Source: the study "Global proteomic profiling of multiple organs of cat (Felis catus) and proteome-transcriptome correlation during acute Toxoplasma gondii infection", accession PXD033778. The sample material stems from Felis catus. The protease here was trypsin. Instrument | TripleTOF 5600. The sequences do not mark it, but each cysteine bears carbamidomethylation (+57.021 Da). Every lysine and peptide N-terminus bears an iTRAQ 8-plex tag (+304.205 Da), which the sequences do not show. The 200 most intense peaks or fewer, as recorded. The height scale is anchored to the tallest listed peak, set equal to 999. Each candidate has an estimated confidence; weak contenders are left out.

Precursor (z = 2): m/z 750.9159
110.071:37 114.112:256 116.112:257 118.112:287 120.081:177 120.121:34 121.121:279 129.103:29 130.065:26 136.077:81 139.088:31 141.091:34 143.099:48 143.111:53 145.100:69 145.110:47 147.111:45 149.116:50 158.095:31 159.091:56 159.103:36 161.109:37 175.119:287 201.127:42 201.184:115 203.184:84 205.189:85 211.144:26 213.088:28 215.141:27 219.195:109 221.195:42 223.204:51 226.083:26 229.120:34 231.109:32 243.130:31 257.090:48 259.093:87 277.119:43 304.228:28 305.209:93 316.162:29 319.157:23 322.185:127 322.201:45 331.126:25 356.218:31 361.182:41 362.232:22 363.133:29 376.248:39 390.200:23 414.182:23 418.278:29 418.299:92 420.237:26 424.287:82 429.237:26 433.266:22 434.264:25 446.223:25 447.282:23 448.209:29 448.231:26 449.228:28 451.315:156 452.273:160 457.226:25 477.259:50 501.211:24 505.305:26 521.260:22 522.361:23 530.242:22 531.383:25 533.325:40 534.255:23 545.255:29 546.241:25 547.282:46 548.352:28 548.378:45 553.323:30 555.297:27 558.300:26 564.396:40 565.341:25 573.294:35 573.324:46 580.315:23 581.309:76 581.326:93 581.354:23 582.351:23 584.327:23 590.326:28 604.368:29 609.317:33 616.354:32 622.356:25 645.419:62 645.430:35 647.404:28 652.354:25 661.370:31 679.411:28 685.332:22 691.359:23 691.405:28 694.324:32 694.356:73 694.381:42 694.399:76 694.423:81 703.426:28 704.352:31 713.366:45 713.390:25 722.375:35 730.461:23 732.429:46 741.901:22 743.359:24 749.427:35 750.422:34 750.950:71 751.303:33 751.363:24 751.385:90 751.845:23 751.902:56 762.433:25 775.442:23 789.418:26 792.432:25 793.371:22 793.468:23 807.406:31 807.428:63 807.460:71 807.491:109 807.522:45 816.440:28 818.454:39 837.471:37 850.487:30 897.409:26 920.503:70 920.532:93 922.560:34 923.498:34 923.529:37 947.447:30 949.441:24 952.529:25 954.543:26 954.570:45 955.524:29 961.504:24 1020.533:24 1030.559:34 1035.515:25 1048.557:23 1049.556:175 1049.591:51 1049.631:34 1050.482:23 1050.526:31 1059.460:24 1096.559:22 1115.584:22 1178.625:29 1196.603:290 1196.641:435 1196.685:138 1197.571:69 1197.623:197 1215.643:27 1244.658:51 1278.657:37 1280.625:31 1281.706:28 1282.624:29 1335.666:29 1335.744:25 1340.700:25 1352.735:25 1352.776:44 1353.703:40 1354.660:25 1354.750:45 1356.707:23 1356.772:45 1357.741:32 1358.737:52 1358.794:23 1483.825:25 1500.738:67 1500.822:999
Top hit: FEIIFVSADR
Confidence: 0.99
Theoretical neutral mass: 1499.8291 Da; Precursor error: -7.9 ppm; Bonds covered: 8 of 9; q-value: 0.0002; Protein match: Nucleoredoxin (NXN, A0ABI8ANU8); Protein's organism: Felis catus; Precursor neutral mass: 1499.817 Da
Labelled peaks:
reporter ion 114.112
reporter ion 116.112
reporter ion 118.112
reporter ion 120.121
reporter ion 121.121
y1-NH3 158.095
y1 175.119
y3 361.182
a1 424.287
y4 448.209
b1 452.273
y5 547.282
a2 553.323
b2 581.326
y6 694.356
b3 694.399
prec-H2O 2+ 741.901
y7-H2O 789.418
y7 807.428
b4 807.491
y8 920.532
b5 954.570
y9 1049.556